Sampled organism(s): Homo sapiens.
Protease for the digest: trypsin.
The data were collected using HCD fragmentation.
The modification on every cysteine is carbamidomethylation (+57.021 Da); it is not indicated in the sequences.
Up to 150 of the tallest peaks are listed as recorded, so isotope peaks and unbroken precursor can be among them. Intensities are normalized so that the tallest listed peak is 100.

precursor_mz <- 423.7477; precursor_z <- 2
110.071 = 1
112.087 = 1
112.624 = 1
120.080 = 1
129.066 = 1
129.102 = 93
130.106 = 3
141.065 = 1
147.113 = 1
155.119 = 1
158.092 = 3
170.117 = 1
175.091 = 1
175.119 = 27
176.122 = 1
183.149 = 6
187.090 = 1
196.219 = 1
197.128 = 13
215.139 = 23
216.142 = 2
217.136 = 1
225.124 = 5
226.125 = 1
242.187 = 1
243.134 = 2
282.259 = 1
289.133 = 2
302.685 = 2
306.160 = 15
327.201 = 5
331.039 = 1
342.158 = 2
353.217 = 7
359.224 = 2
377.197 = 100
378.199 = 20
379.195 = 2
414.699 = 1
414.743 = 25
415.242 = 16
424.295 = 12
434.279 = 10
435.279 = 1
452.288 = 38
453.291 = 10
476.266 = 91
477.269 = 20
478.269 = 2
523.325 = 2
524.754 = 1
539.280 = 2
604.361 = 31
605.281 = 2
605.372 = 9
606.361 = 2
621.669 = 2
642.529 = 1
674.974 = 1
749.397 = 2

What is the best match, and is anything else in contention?
ELKVAMR
Match confidence: 99%
Other candidates: none close

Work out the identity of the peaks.
175.119: y1
306.160: y2
377.197: y3
476.266: y4
604.361: y5
302.685: y5²⁺
359.224: y6²⁺
243.134: b2
158.092: y1-NH3
289.133: y2-NH3
225.124: b2-H2O
353.217: b3-H2O
452.288: b4-H2O
523.325: b5-H2O
215.139: a2
414.743: prec-H2O²⁺
242.187: int. LK
112.087: imm. R-NH3
176.122: y1 iso1
216.142: a2 iso1
226.125: b2-H2O iso1
378.199: y3 iso1
415.242: prec-H2O²⁺ iso1
453.291: b4-H2O iso1
477.269: y4 iso1
478.269: y4 iso2

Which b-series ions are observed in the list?
b2.

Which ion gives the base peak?
The m/z 377.197 peak is y3, meaning the last 3 residues (AMR), charge 1+.